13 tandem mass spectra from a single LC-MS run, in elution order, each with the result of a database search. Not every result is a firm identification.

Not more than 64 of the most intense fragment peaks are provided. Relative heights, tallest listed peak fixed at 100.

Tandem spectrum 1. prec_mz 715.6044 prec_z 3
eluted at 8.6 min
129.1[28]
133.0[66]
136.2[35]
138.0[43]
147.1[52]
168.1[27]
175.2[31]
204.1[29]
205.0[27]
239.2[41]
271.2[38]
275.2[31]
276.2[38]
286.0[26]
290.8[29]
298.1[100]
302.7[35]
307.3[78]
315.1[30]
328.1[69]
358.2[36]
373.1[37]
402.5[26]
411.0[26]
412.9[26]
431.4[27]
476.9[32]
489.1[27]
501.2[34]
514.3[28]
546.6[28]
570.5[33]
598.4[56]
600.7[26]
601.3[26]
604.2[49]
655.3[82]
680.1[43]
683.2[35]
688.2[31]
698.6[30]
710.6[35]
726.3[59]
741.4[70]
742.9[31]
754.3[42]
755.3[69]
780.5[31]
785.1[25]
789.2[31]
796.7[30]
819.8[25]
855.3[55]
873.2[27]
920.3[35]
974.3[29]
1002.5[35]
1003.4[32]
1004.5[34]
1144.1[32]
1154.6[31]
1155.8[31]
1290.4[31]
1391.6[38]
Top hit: HC[Carbamidomethyl]NAN[Deamidated]GVC[Carbamidomethyl]NN[Deamidated]FNHC[Carbamidomethyl]HC[Carbamidomethyl]K 50%; HC[Carbamidomethyl]N[Deamidated]ANGVC[Carbamidomethyl]NN[Deamidated]FNHC[Carbamidomethyl]HC[Carbamidomethyl]K 25%; HC[Carbamidomethyl]NAN[Deamidated]GVC[Carbamidomethyl]N[Deamidated]NFNHC[Carbamidomethyl]HC[Carbamidomethyl]K 10%; HC[Carbamidomethyl]N[Deamidated]ANGVC[Carbamidomethyl]N[Deamidated]NFNHC[Carbamidomethyl]HC[Carbamidomethyl]K 5%
Positional isomers that this scan does not fully resolve.
Identified fragments under the best match: b2 298.1, b6 655.3, y2 307.3, y5 741.4, b6(2+) 328.1, y6 855.3, y1 147.1, y4 604.2, b7 754.3, y10 1391.6, b15(2+) 920.3, y7 1002.5, y16(2+) 1004.5, b11 1290.4, b5-H2O(2+) 290.8, y1-H2O 129.1

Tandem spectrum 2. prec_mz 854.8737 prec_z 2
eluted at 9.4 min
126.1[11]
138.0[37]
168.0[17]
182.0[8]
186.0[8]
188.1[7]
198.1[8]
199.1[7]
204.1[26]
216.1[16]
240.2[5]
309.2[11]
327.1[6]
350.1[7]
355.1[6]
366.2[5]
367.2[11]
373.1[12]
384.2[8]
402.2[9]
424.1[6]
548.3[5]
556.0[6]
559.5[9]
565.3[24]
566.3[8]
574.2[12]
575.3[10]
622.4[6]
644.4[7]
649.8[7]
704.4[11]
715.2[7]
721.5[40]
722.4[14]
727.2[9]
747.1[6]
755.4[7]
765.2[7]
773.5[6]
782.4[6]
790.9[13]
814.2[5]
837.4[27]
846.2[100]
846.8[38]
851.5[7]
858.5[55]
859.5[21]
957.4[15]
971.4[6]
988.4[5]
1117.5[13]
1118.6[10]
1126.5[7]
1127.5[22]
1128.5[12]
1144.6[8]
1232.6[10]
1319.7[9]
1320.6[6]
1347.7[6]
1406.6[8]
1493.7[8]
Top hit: QSSSSDC[Carbamidomethyl]VHRPTQGY 99%
Identified fragments: precursor-H2O(2+) 846.2, y7 858.5, y6 721.5, precursor-NH3(2+) 846.8, y5 565.3, b10-NH3 1127.5, y7 isotope 859.5, b2 216.1, y8 957.4, y6 isotope 722.4, y9 1117.5, y14(2+) 790.9, b4-NH3 373.1, b6-H2O 574.2, b10-NH3 isotope 1128.5, y3 367.2, y10 1232.6, y9 isotope 1118.6, y9(2+) 559.5, y11 1319.7, b2-H2O 198.1, b10 1144.6, y1 182.0, y5 isotope 566.3, y12 1406.6, y13 1493.7, y3-NH3 350.1, a2 188.1, b8 851.5, b10-H2O 1126.5, b9-NH3 971.4, y11 isotope 1320.6, y5-NH3 548.3, b9 988.4

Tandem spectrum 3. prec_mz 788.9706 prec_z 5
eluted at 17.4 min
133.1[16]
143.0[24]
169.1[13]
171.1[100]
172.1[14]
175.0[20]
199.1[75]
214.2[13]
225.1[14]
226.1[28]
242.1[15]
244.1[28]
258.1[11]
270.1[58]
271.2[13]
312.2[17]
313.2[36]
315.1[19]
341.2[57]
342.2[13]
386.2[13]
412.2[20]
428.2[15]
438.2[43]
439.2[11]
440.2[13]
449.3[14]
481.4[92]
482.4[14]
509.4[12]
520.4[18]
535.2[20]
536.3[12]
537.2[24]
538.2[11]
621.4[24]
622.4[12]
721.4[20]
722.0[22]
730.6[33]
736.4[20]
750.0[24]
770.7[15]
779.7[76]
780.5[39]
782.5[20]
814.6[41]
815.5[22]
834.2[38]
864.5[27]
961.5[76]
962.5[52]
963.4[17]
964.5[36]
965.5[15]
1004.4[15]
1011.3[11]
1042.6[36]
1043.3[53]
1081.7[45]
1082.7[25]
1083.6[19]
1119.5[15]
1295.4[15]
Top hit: VVAAAGDAC[Carbamidomethyl]PPQDVPSKDPGHQDPAPQDSAPQDTAHHR via the M+1 peak 98%
Identified fragments: a2 171.1, y8(2+) 481.4, y8 961.5, b2 199.1, b3 270.1, b4 341.2, y8 isotope 962.5, y20(2+) 1081.7, y15(2+) 814.6, y29(3+) 1042.6, a4 313.2, y13(2+) 730.6, y7 864.5, y5 621.4, y6 736.4, b5 412.2, y1 175.0, y2 312.2, y10 1119.5, a3 242.1, y24(2+) 1295.4, y3(2+) 225.1, y3 449.3, y5 isotope 622.4

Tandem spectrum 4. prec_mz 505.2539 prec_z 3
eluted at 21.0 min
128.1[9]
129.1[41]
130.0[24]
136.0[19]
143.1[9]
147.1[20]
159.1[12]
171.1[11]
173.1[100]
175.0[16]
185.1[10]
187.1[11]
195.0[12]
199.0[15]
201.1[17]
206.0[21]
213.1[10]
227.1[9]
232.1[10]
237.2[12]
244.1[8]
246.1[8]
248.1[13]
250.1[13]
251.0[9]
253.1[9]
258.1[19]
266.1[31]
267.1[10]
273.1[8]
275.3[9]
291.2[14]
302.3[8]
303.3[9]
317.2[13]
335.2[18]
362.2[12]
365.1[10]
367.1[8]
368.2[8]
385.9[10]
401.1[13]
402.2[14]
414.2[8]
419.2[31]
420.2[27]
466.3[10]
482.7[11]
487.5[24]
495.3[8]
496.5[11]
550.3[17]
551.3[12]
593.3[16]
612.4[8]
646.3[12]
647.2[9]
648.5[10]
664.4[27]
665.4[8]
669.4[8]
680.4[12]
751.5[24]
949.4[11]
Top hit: SLGAHVN[Deamidated]AVNMGSQK 98%
Identified fragments: a2 173.1, y1-H2O 129.1, y4 419.2, y6 664.4, b8 751.5, y1 147.1, b3 258.1, b2 201.1, y5 550.3, y11(2+) 593.3, y4-NH3 402.2, y3 362.2, y6-H2O 646.3, b7 680.4, y9 949.4, b10(2+) 482.7, b5 466.3, y2 275.3, y6 isotope 665.4, b8-H2O(2+) 367.1

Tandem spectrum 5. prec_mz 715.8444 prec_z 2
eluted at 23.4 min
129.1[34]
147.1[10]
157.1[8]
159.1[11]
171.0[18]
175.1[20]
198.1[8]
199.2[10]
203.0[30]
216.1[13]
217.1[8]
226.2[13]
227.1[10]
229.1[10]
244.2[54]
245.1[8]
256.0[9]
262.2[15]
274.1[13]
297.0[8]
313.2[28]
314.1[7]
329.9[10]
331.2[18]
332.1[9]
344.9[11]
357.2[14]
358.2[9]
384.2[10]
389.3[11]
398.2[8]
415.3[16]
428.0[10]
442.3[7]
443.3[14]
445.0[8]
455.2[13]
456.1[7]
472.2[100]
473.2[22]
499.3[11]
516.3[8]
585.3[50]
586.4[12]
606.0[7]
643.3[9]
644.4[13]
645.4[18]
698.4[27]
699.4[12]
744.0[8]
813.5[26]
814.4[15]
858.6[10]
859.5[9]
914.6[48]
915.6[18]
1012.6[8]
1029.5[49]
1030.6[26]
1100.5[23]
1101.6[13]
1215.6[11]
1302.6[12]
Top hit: GASDAN[Deamidated]TDLIGGNPK 75%
Identified fragments: y5 472.2, y2 244.2, y6 585.3, y10 1029.5, y9 914.6, b2 129.1, b4-H2O 313.2, y7 698.4, y8 813.5, y10 isotope 1030.6, y11 1100.5, y5 isotope 473.2, b4 331.2, y9 isotope 915.6, y4 415.3, y8 isotope 814.4, y11 isotope 1101.6, b3 216.1, y2-H2O 226.2, y6 isotope 586.4, y13 1302.6, y7 isotope 699.4, b6-H2O 499.3, y12 1215.6, b5-H2O 384.2, y1 147.1, y3 358.2, y4-NH3 or y8-H2O(2+) 398.2, b3-H2O 198.1

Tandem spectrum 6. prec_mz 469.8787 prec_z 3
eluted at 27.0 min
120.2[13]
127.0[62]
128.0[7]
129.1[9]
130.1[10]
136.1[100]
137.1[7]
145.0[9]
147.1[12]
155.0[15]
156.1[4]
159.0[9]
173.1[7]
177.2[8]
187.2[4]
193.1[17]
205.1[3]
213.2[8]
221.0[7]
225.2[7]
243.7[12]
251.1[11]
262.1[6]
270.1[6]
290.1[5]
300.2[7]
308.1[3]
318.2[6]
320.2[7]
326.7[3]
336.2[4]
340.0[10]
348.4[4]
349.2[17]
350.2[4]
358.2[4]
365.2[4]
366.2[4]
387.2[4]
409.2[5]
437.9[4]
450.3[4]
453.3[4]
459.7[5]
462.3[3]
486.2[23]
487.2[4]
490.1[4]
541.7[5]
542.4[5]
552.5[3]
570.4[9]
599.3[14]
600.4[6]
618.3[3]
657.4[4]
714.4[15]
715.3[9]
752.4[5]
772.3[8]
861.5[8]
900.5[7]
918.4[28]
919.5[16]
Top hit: GPN[Deamidated]GYGFN[Deamidated]LHSDK 70%
Identified fragments: imm(Y) 136.1, a2 127.0, y8 918.4, y4 486.2, y3 349.2, y8 isotope 919.5, b2 155.0, y6 714.4, y5 599.3, imm(F) 120.2, y1 147.1, y4(2+) 243.7, y1-NH3 130.1, y1-H2O 129.1, y6 isotope 715.3, y7 861.5, y8-H2O 900.5, b3 270.1, y2 262.1, y5 isotope 600.4, y8(2+) 459.7, y3 isotope 350.2, y4 isotope 487.2

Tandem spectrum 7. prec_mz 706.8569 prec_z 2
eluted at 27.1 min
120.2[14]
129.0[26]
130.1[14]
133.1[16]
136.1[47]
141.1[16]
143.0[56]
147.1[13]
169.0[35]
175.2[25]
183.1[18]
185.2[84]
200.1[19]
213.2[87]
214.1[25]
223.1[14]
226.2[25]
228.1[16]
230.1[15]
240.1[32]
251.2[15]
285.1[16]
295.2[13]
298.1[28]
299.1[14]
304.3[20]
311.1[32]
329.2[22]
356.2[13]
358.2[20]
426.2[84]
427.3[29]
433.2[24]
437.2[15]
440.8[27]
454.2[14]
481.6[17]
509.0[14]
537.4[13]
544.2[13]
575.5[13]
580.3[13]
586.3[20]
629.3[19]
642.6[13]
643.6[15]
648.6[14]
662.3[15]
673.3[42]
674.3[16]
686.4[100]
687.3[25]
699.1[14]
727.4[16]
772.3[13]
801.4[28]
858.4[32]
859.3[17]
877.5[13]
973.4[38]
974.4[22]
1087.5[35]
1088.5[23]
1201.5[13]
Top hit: LVINN[Deamidated]GN[Deamidated]GPVEER 95%
Identified fragments: y6 686.4, b2 213.2, a2 185.2, y9 973.4, y10 1087.5, y8 858.4, y7 801.4, y1 175.2, y6 isotope 687.3, y3 433.2, y10 isotope 1088.5, y9 isotope 974.4, y2 304.3, y5 629.3, y8 isotope 859.3, b7 727.4

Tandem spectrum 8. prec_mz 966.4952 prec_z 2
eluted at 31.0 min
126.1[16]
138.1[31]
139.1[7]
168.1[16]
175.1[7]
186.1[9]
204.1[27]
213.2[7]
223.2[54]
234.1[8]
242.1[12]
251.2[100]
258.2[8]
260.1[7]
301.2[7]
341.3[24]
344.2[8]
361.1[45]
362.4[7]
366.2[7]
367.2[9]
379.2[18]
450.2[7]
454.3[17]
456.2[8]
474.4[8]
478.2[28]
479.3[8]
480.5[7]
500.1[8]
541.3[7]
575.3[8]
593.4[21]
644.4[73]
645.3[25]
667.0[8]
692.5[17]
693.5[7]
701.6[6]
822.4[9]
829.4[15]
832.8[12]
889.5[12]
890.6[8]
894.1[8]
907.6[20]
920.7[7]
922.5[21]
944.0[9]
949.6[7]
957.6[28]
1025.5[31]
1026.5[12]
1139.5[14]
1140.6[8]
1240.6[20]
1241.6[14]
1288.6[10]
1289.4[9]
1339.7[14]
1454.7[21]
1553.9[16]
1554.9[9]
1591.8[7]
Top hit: HLQVN[Deamidated]VTNPVQC[Carbamidomethyl]SLHGK 99%
Identified fragments: b2 251.2, a2 223.2, y9 1025.5, precursor-H2O(2+) 957.6, b4 478.2, y2 204.1, y3 341.3, b5 593.4, y13 1454.7, y11 1240.6, b8 907.6, b3 379.2, b6 692.5, y4 454.3, y14 1553.9, y7 829.4, y12 1339.7, y10 1139.5, y11 isotope 1241.6, y9 isotope 1026.5, b8-H2O 889.5, y2-H2O 186.1, y14 isotope 1554.9, b5-H2O 575.3, b2-NH3 234.1, b4 isotope 479.3, b8-H2O isotope 890.6, y10 isotope 1140.6, b14 1591.8, y5 541.3, a4 450.2, b6 isotope 693.5

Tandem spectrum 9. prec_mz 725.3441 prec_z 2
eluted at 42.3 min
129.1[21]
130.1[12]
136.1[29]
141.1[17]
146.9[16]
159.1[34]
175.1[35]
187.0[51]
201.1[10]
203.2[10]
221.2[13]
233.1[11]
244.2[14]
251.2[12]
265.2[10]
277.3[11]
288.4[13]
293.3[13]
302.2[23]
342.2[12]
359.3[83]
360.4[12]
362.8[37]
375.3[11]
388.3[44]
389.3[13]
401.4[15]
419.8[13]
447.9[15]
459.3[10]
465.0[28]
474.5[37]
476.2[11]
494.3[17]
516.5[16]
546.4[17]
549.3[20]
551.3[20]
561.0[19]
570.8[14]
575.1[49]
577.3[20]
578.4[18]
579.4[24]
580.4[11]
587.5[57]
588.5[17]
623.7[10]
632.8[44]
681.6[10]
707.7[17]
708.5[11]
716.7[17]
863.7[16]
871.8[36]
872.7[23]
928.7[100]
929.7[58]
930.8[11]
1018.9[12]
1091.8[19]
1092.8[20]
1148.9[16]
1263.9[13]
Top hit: GEDGYGFHLN[Deamidated]AIR 95%
Identified fragments: y8 928.7, b4 or y3 359.3, y8 isotope 929.7, y5 587.5, b2 187.0, y10(2+) 575.1, y11(2+) 632.8, y6(2+) 362.8, y4 474.5, y7 871.8, y1 175.1, a2 159.1, imm(Y) 136.1, y8(2+) 465.0, b6 579.4, b3 302.2, y7 isotope 872.7, y9 1091.8, a5 494.3, y9(2+) or b10(2+) 546.4, precursor-H2O(2+) 716.7, y5 isotope 588.5, y10 1148.9, y11 1263.9, y2 288.4, b6 isotope 580.4

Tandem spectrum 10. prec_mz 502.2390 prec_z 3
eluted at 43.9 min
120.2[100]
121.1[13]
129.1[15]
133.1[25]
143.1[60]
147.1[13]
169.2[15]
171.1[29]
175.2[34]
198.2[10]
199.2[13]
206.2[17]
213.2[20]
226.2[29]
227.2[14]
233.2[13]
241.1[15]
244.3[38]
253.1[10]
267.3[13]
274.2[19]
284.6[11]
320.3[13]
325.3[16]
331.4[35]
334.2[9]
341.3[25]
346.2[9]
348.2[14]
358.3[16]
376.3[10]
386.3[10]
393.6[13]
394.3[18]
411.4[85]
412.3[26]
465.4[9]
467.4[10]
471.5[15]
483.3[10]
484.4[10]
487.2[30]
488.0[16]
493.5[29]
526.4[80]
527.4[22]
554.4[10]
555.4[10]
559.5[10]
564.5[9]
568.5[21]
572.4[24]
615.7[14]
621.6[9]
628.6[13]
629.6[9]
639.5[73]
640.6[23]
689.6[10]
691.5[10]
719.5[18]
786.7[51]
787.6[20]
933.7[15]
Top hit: C[Carbamidomethyl]PQN[Deamidated]AFFLDHVR 85%; C[Carbamidomethyl]PQ[Deamidated]NAFFLDHVR 15%
Positional isomers that this scan does not fully resolve.
Identified fragments under the best match: imm(F) 120.2, y3 411.4, y4 526.4, y5 639.5, y6 786.7, y1 175.2, y3 isotope 412.3, b5 572.4, y5 isotope 640.6, y4 isotope 527.4, y6 isotope 787.6, y2 274.2, b6 719.5, y3(2+) 206.2, a3 358.3, y7 933.7, y5(2+) 320.3, b3 386.3, b5-H2O 554.4, b4-H2O 483.3, y7(2+) 467.4

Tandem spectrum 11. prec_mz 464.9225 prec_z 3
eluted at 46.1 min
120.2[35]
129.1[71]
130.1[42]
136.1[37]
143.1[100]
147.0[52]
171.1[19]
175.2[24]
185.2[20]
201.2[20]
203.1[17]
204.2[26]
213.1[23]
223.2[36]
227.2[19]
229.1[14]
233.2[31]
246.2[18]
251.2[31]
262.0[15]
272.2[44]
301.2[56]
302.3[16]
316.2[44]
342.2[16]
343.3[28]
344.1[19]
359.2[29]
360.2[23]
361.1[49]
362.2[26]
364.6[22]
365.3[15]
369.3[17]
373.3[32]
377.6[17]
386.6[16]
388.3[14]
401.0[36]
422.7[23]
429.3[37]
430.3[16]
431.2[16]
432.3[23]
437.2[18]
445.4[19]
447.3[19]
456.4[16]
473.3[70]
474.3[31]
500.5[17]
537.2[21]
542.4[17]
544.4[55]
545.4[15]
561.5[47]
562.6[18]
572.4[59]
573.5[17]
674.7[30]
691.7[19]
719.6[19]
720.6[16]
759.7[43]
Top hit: RN[Deamidated]GSGVFISDIVK 95%
Identified fragments: a1 or y1-H2O 129.1, b5 473.3, b6 572.4, a3 301.2, y1 147.0, y5 or y11(2+) 561.5, b2 272.2, imm(F) 120.2, y6 674.7, y3 359.2, b7 719.6, y2 246.2, b6 isotope 573.5

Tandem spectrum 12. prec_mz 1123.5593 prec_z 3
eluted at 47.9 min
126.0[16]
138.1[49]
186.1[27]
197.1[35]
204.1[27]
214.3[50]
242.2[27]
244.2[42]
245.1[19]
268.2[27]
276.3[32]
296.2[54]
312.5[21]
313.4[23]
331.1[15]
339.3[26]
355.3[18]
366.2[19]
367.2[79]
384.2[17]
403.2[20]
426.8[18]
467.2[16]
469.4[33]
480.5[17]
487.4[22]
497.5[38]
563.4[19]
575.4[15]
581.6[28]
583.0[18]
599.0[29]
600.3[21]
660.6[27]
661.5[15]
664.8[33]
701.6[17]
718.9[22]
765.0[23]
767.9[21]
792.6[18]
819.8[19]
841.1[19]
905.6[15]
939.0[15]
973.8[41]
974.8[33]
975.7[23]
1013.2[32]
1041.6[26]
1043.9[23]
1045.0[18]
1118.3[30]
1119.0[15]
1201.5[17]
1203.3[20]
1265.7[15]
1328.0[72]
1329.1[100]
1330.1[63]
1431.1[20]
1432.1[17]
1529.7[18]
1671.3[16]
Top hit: QLAALTLEDEEEVKKEVDPGEAPSEAPSETR via the M+1 peak 90%
Identified fragments: y24(2+) 1329.1, y13 1328.0, a2 214.3, y9 973.8, b5 497.5, y13(2+) 664.8, y2 276.3, b6-NH3 581.6, y6 660.6, b2 242.2, b3 313.4, y9(2+) 487.4, b4 384.2, b5-NH3 480.5, y6(2+) 331.1, y6 isotope 661.5

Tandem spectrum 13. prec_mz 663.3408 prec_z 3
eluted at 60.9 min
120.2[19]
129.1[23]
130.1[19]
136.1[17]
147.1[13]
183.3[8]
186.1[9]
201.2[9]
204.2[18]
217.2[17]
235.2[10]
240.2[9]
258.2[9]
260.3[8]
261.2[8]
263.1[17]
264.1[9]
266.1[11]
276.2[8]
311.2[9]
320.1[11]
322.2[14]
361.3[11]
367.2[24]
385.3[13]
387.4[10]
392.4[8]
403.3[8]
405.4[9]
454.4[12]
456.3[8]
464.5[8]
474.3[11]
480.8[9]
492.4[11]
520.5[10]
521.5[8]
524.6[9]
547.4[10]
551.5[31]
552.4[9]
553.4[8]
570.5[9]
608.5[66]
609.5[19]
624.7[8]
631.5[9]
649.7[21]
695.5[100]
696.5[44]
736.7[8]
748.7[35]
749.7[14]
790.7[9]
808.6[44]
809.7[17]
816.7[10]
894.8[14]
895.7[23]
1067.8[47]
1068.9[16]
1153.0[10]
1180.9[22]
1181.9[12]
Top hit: KEYVEVFDGLLSGPSYGK 99%
Identified fragments: y7 695.5, y6 608.5, b9 1067.8, y8 808.6, y7 isotope 696.5, b6 748.7, y5 551.5, y3 367.2, b7 895.7, b10 1180.9, b5 649.7, y6 isotope 609.5, imm(F) 120.2, y2 204.2, imm(Y) 136.1, y8 isotope 809.7, b9 isotope 1068.9, b6 isotope 749.7, y4 454.4, b10 isotope 1181.9, b4 520.5, y11(2+) 547.4, b5-H2O 631.5, b2 258.2, y5 isotope 552.4, b2-H2O 240.2, y8-H2O 790.7, b3-H2O 403.3

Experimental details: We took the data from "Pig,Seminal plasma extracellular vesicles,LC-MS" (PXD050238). Species sampled: Sus scrofa domesticus. Sample details: strain: Yorkshire; material: seminal plasma extracellular vesicles; extract: ultracentrifugation-isolated vesicles, urea lysis, FASP trypsin digest. The protease here was trypsin. Fragmentation was carried out by HCD, with Orbitrap Fusion as the instrument. Fragments were measured at unit resolution, so match them within 0.5 m/z.